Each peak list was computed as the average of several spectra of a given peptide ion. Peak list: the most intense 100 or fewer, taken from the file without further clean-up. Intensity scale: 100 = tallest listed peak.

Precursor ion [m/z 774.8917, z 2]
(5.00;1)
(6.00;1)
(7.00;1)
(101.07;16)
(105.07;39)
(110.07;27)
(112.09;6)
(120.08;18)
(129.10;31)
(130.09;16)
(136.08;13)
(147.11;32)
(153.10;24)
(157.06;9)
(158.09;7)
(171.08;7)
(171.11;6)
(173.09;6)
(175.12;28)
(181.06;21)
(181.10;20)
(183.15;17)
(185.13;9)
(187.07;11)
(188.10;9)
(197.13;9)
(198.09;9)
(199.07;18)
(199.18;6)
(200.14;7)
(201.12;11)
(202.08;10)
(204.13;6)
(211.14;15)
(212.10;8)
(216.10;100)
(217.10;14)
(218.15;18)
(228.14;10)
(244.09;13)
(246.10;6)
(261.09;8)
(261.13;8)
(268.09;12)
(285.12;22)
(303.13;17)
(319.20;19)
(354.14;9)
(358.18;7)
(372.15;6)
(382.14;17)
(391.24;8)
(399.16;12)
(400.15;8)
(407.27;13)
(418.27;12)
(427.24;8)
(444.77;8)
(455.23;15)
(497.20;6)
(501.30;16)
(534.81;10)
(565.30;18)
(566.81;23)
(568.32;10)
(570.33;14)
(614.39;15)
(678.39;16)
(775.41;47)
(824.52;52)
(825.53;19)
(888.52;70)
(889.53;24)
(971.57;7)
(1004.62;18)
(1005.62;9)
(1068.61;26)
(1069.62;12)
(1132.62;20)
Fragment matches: y1 +K = 147.11, y2 +A = 218.15, y3 +T = 319.20, y4 +V = 418.27, y5 +M(ox) = 565.30, y6 +I = 678.39, y8 +PI = 888.52, y8^2 = 444.77, y10 +PM(ox) = 1132.62, y10^2 = 566.81, b2 +SQ = 216.10, b3 +S = 303.13, y1-H2O = 129.10, y1-NH3 = 130.09, y2-H2O = 200.14, y2-NH3 = 201.12, y5-CH4SO = 501.30, y6-CH4SO = 614.39, y8-CH4SO = 824.52, y9-CH4SO = 971.57, y10-CH4SO = 1068.61, y10-CH4SO^2 = 534.81, b2-H2O = 198.09, b2-NH3 = 199.07, b3-H2O = 285.12, b4-H2O = 399.16, b4-NH3 = 400.15, b5-NH3 = 497.20, a2 = 188.10, internal TA = 173.09, internal PI-CO = 183.15, internal SN = 202.08, internal PI = 211.14, internal NP = 212.10, internal IM(ox) = 261.13, internal M(ox)PI = 358.18, internal PM(ox)PI = 455.23, internal PM(ox)PII = 568.32, internal PIIM(ox)V = 570.33, imm Q = 101.07, b2 13C = 217.10, y8-CH4SO 13C = 825.53, y8 13C = 889.53, y10-CH4SO 13C = 1069.62
Proposed sequence: SQSNPM(ox)PIIM(ox)VTAK, secure
Molecular formula: C65H113N17O22S2
Theoretical neutral mass: 1547.7688 Da
Explained intensity: 65%
Bond coverage: 10 of 13
Source protein: DNA-binding dual transcriptional regulator OmpR (ompR, P0AA16)
Protein's organism: Escherichia coli
Residues whose order the peaks leave open: S1-Q2, P5-M6, P7-I8

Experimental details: This one is from Escherichia coli. Fragmentation: HCD.